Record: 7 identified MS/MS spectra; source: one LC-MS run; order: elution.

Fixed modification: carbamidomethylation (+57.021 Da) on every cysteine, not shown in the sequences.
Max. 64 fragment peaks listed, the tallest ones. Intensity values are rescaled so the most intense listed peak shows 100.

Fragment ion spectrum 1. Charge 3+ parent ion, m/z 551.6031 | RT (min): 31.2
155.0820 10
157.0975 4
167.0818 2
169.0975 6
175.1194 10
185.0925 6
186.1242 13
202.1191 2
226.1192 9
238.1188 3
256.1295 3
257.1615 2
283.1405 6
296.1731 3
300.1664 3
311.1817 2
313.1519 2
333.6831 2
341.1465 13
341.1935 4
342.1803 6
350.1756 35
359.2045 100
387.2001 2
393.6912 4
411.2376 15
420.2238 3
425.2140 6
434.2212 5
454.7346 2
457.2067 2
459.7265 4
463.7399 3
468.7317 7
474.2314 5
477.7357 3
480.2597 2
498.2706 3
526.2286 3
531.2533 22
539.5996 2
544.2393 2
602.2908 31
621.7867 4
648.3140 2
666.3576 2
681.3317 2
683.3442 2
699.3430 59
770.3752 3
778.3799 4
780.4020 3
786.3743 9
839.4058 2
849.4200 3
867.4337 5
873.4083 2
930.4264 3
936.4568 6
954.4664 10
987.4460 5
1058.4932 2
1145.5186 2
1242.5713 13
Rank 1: PGAGKPSAGGSSPAGDPSR
Conf.: very likely, 90%
Modified residues: none | Precursor mass error: -2.4 ppm
What each peak is: y(1) 175.1194; y(3) 359.2045; y(4) 474.2314; y(5) 531.2533; y(6) 602.2908; y(7) 699.3430; y(7)++ 350.1756; y(8) 786.3743; y(8)++ 393.6912; y(9) 873.4083; y(10) 930.4264; y(11) 987.4460; y(12) 1058.4932; y(13) 1145.5186; y(14) 1242.5713; y(14)++ 621.7867; y(18)++ 778.3799; b(2) 155.0820; b(3) 226.1192; b(4) 283.1405; b(5) 411.2376; b(8) 666.3576; b(8)++ 333.6831; b(10) 780.4020; b(11) 867.4337; b(11)++ 434.2212; b(12) 954.4664; b(12)++ 477.7357; y(3)-H2O 341.1935; y(3)-NH3 342.1803; y(4)-NH3 457.2067; y(7)-H2O 681.3317; b(11)-H2O 849.4200; b(11)-H2O++ 425.2140; b(12)-H2O 936.4568; b(12)-H2O++ 468.7317; PS-CO internal 157.0975; PS-H2O internal 167.0818; PA internal 169.0975; PS internal 185.0925; GK internal 186.1242; PSA-H2O internal 238.1188; PSA internal 256.1295; AGK internal 257.1615; PSAG internal 313.1519; PAGD internal 341.1465

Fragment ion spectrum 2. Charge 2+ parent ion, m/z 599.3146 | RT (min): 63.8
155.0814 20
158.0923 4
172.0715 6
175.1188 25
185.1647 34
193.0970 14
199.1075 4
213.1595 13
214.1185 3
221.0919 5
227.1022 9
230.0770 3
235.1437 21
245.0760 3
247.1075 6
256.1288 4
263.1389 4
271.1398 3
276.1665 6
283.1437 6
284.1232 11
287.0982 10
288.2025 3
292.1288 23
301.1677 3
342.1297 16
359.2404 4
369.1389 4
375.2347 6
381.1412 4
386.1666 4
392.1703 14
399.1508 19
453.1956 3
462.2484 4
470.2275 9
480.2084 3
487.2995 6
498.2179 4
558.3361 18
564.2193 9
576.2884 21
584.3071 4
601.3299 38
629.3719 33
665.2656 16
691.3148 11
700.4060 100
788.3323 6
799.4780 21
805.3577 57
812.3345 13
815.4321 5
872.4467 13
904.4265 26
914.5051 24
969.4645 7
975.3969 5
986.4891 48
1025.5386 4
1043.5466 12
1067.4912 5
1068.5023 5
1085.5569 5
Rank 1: GPEDVAAAQALR
Conf.: near certain, 99%
Modified residues: none | Precursor mass error: -0.3 ppm | Source protein: L-ornithine N(alpha)-acyltransferase (SPO2489, Q5LQK0) | Location: 36-47
What each peak is: y(1) 175.1188; y(2) 288.2025; y(3) 359.2404; y(4) 487.2995; y(5) 558.3361; y(6) 629.3719; y(7) 700.4060; y(8) 799.4780; y(9) 914.5051; y(10) 1043.5466; b(2) 155.0814; b(3) 284.1232; b(4) 399.1508; b(5) 498.2179; y(1)-NH3 158.0923; y(10)-H2O 1025.5386; b(4)-H2O 381.1412; b(5)-H2O 480.2084; a(3) 256.1288; a(5) 470.2275; AAA internal 214.1185; AAQ internal 271.1398; PED internal 342.1297
Likely interfering peptide: GAYVNDNWTR (2+), giving y(2) 276.1665; b(3) 292.1288; y(3) 462.2484; y(4) 576.2884; y(5) 691.3148; y(6) 805.3577; y(7) 904.4265; y(8) 1067.4912

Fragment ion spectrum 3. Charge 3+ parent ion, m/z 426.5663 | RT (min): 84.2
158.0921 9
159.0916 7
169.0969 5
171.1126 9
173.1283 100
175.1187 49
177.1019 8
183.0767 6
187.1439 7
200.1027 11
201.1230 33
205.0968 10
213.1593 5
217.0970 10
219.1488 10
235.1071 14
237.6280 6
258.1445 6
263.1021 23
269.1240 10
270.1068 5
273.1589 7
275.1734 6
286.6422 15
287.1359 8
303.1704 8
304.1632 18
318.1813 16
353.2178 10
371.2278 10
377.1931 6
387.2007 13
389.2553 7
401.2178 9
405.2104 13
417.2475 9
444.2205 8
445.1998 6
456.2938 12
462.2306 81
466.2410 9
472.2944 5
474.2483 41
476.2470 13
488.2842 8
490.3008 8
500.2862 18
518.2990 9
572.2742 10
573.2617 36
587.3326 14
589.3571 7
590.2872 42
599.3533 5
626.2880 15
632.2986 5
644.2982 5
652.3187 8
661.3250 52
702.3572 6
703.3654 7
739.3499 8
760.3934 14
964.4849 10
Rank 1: TVLGFVAQGTER
Conf.: near certain, 99%
Modified residues: none | Precursor mass error: -0.4 ppm | Source protein: Homocysteine S-methyltransferase family protein (SPO1884, Q5LS84) | Location: 222-233
What each peak is: y(1) 175.1187; y(2) 304.1632; y(3) 405.2104; y(4) 462.2306; y(5) 590.2872; y(6) 661.3250; y(7) 760.3934; y(9) 964.4849; b(2) 201.1230; b(4) 371.2278; b(5) 518.2990; y(1)-NH3 158.0921; y(2)-NH3 287.1359; y(3)-H2O 387.2007; y(4)-H2O 444.2205; y(4)-NH3 445.1998; y(5)-H2O 572.2742; y(5)-NH3 573.2617; y(5)-H2O++ 286.6422; y(6)-NH3 644.2982; b(4)-H2O 353.2178; b(5)-H2O 500.2862; b(6)-H2O 599.3533; a(2) 173.1283; a(5) 490.3008; LG internal 171.1126; GF-CO internal 177.1019; AQ internal 200.1027; GF internal 205.0968; VL internal 213.1593; LGF internal 318.1813; VLGF internal 417.2475
Likely interfering peptide: FDLPAMR (2+), giving b(2) 263.1021; y(3) 377.1931; y(4) 474.2483; y(5) 587.3326; y(6) 702.3572

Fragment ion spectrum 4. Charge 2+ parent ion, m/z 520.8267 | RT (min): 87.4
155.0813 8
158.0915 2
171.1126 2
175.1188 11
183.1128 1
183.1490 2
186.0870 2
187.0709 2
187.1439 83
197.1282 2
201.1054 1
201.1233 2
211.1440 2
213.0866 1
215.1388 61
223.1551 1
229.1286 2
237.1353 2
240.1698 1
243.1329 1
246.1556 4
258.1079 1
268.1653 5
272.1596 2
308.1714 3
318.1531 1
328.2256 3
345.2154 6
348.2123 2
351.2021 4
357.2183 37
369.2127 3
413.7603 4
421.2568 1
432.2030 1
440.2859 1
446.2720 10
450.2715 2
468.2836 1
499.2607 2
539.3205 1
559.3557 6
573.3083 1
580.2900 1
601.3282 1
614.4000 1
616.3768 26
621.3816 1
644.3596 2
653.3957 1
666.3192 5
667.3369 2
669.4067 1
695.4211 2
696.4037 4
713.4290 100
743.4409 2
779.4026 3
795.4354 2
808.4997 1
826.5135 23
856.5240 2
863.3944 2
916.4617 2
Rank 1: TILPGLTVAR
Conf.: near certain, 99%
Modified residues: none | Precursor mass error: -0.1 ppm | Source protein: Periplasmic serine protease, DO/DeqQ family (SPO0514, Q5LW29) | Location: 371-380
What each peak is: y(1) 175.1188; y(2) 246.1556; y(4) 446.2720; y(5) 559.3557; y(6) 616.3768; y(7) 713.4290; y(7)++ 357.2183; y(8) 826.5135; y(8)++ 413.7603; b(2) 215.1388; b(3) 328.2256; y(1)-NH3 158.0915; y(2)-NH3 229.1286; y(7)-H2O 695.4211; y(7)-NH3 696.4037; y(7)-H2O++ 348.2123; y(8)-H2O 808.4997; b(2)-H2O 197.1282; a(2) 187.1439; PG internal 155.0813; GL internal 171.1126; TV-H2O internal 183.1128; LP-CO internal 183.1490; TV internal 201.1233; LP internal 211.1440; LPG internal 268.1653; GLT internal 272.1596; PGLT internal 369.2127; PGLTV internal 468.2836; PGLTVA internal 539.3205

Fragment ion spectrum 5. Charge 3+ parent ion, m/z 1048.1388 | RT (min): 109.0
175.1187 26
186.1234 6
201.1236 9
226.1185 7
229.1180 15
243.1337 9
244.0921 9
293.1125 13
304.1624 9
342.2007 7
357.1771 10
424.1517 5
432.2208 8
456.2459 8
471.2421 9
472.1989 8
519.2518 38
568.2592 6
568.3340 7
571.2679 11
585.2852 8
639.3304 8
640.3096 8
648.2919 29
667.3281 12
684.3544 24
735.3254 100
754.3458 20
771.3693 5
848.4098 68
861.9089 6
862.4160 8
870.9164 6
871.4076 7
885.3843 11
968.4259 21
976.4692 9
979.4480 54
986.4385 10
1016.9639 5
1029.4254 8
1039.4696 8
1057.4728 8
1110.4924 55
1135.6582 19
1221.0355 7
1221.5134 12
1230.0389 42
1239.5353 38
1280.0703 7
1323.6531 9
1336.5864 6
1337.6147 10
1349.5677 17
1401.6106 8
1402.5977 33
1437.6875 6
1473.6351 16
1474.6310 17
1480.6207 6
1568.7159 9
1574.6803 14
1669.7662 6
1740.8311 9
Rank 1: LDLENVPQREENMTAYEMMLSESQER
Conf.: near certain, 99%
Modified residues: none | Precursor mass error: -3.4 ppm | Source protein: Phosphoribosylformylglycinamidine synthase subunit PurL (purL, Q5LS98) | Location: 289-314
What each peak is: y(1) 175.1187; y(2) 304.1624; y(3) 432.2208; y(4) 519.2518; y(5) 648.2919; y(6) 735.3254; y(7) 848.4098; y(8) 979.4480; y(9) 1110.4924; y(10) 1239.5353; y(11) 1402.5977; y(12) 1473.6351; y(13) 1574.6803; y(20)++ 1230.0389; y(22)++ 1336.5864; b(2) 229.1180; b(3) 342.2007; b(4) 471.2421; b(5) 585.2852; b(6) 684.3544; b(11) 1323.6531; b(12) 1437.6875; b(13) 1568.7159; b(14) 1669.7662; b(15) 1740.8311; b(15)++ 870.9164; b(17)++ 1016.9639; y(10)-H2O 1221.5134; y(20)-H2O++ 1221.0355; b(5)-NH3 568.2592; b(6)-NH3 667.3281; b(15)-H2O++ 861.9089; a(2) 201.1236; PQ internal 226.1185; LE internal 243.1337; EN internal 244.0921; YE internal 293.1125; LEN internal 357.1771; YEM internal 424.1517; LENV internal 456.2459; PQREEN internal 754.3458; b(15)-H2O++ iso1 862.4160; y(12) iso1 1474.6310

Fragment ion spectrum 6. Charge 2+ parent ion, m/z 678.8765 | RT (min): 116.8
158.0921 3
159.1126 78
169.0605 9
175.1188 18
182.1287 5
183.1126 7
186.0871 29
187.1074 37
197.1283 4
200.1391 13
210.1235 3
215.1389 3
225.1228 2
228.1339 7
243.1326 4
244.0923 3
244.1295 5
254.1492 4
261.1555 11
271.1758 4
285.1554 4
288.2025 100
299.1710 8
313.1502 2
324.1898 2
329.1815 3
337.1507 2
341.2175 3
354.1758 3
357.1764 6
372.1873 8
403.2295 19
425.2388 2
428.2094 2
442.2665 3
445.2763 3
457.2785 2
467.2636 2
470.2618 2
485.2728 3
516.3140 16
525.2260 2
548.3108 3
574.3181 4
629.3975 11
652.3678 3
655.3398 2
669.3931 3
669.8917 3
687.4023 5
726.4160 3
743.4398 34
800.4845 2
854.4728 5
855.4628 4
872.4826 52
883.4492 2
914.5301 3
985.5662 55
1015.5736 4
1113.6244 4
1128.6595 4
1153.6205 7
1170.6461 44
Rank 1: SVGQLENLLDIR
Conf.: near certain, 99%
Modified residues: none | Precursor mass error: -1.8 ppm | Source protein: Transcriptional regulator, ArsR family (SPOA0427, Q5LKF4) | Location: 49-60
What each peak is: y(1) 175.1188; y(2) 288.2025; y(3) 403.2295; y(4) 516.3140; y(5) 629.3975; y(6) 743.4398; y(7) 872.4826; y(8) 985.5662; y(9) 1113.6244; y(10) 1170.6461; b(2) 187.1074; b(3) 244.1295; b(4) 372.1873; b(5) 485.2728; y(1)-NH3 158.0921; y(2)-NH3 271.1758; y(6)-NH3 726.4160; y(7)-H2O 854.4728; y(7)-NH3 855.4628; y(9)-H2O++ 548.3108; y(10)-NH3 1153.6205; b(4)-H2O 354.1758; b(5)-H2O 467.2636; a(2) 159.1126; a(5) 457.2785; GQ internal 186.0871; LE-CO internal 215.1389; LE-H2O internal 225.1228; LE internal 243.1326; EN internal 244.0923; VGQ internal 285.1554; GQL internal 299.1710; LEN internal 357.1764; LENL internal 470.2618
Likely interfering peptide: QVLTNLIENAIK (2+), giving b(2) 228.1339; b(3) 341.2175; b(4) 442.2665; y(4) 445.2763; y(5) 574.3181; b(6) 669.3931; y(6) 687.4023; y(7) 800.4845; y(8) 914.5301; y(9) 1015.5736; y(10) 1128.6595

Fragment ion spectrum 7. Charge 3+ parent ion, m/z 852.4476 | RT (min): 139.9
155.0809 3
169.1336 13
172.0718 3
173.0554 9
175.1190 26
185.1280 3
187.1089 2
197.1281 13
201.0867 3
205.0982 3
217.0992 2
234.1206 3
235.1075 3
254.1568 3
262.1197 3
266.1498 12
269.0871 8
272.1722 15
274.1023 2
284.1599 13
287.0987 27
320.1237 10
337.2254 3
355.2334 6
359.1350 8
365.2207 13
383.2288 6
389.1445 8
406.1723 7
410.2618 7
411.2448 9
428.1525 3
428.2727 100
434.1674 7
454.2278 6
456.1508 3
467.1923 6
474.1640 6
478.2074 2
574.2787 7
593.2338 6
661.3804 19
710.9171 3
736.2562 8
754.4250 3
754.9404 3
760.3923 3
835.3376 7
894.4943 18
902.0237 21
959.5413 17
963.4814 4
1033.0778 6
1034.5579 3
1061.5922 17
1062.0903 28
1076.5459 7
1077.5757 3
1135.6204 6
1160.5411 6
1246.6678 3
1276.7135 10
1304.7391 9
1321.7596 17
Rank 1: DGNFGFDVPVSVPGVAEVLLDPRR
Conf.: very likely, 90%
Modified residues: none | Precursor mass error: +1.2 ppm | Source protein: Phosphoenolpyruvate carboxykinase (ATP) (pckA, Q5LVJ2) | Location: 469-492
What each peak is: y(1) 175.1190; y(3) 428.2727; y(12) 1321.7596; y(12)++ 661.3804; y(13)++ 710.9171; y(17)++ 902.0237; y(18)++ 959.5413; y(19)++ 1033.0778; y(20)++ 1061.5922; b(2) 173.0554; b(3) 287.0987; b(4) 434.1674; y(3)-H2O 410.2618; y(3)-NH3 411.2448; y(12)-NH3 1304.7391; b(3)-H2O 269.0871; b(5)-NH3 474.1640; b(7)-NH3 736.2562; a(4) 406.1723; PG internal 155.0809; VP-CO internal 169.1336; GN internal 172.0718; VS internal 187.1089; VP internal 197.1281; AE internal 201.0867; FG internal 205.0982; NF internal 262.1197; PVS-H2O internal 266.1498; PVS internal 284.1599; GFD internal 320.1237; VPVS internal 383.2288; PGVAE internal 454.2278; FGFD internal 467.1923; y(20)++ iso1 1062.0903

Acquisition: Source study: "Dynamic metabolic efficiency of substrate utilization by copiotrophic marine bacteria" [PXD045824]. Species in the dataset: Alteromonas macleodii and Ruegeria pomeroyi DSS-3. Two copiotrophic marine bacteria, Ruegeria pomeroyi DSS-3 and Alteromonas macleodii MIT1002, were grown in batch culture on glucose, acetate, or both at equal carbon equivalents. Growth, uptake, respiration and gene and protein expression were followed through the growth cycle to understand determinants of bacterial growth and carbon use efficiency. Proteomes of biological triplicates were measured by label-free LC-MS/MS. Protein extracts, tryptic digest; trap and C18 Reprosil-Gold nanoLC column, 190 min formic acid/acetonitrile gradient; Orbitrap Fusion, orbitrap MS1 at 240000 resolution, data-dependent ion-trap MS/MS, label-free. Sample details: strain: DSS-3; material: cells; medium: acetate. Digestion protease: trypsin. Run on Orbitrap Fusion.